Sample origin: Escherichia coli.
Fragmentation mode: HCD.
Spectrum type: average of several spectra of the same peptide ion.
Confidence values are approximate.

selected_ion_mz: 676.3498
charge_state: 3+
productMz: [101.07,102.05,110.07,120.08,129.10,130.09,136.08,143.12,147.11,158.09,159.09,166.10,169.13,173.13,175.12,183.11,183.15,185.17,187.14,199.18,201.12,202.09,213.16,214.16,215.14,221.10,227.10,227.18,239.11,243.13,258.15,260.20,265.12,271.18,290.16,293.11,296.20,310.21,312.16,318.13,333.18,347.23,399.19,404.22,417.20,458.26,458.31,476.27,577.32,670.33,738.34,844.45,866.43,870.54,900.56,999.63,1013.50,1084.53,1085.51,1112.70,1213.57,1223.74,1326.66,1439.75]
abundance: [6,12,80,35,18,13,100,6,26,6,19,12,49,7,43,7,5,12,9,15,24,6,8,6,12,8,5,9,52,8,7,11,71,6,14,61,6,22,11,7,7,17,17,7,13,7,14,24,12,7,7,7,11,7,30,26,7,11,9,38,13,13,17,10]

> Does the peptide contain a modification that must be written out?
Yes. Modification list: a sodium ion in place of a proton on E12.

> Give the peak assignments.
E immonium (102.05); F immonium (120.08); y1-H2O (129.10); y1-NH3 (130.09); Y immonium (136.08); y1 (147.11); y2-H2O (258.15); a2 (265.12); b2 (293.11); int(VPV) (296.20); int(PVI) (310.21); y3 (333.18); y4 (404.22); y8 (866.43); y9 (1013.50); y10 (1084.53); y11 (1213.57); y12 (1326.66); y13 (1439.75)

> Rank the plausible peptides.
1) YEVPVIIEAFPETLAGEK and a sodium ion in place of a proton (+21.982 Da), position not fixed by the fragments, probability 0.99